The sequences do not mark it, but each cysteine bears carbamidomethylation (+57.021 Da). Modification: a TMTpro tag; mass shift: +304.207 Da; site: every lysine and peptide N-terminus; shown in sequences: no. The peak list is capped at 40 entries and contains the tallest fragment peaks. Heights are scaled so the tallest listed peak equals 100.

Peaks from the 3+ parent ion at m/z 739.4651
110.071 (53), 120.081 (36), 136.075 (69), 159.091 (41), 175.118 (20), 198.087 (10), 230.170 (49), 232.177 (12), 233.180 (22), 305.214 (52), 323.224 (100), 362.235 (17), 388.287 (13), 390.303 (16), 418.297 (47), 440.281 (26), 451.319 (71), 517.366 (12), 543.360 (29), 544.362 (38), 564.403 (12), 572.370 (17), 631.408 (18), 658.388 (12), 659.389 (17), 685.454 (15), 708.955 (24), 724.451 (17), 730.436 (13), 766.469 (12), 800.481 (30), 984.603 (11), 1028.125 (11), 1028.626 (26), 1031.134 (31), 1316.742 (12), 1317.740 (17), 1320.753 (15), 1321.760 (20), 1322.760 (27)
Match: GPLLN[+0.9840]KFLTTAK (confidence 0.99)
Mods: deamidation on N5 | Error: -1.2 ppm | Intensity explained: 28% | Bond coverage: 7 of 11 | Protein: Complement C3 (C3, P01024) | Species: Homo sapiens | Neutral mass: 2215.373 Da
Fragment matches:
451.32: y1
305.21: intact tag
120.08: immonium F
800.48: b5
708.96: y7++
724.45: y4
572.37: b3
362.24: b1
685.45: b4
766.47: y8++
984.60: y6

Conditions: The biological source of the sample is Homo sapiens. Protease for the digest: trypsin. These are HCD spectra acquired on Orbitrap Exploris 480.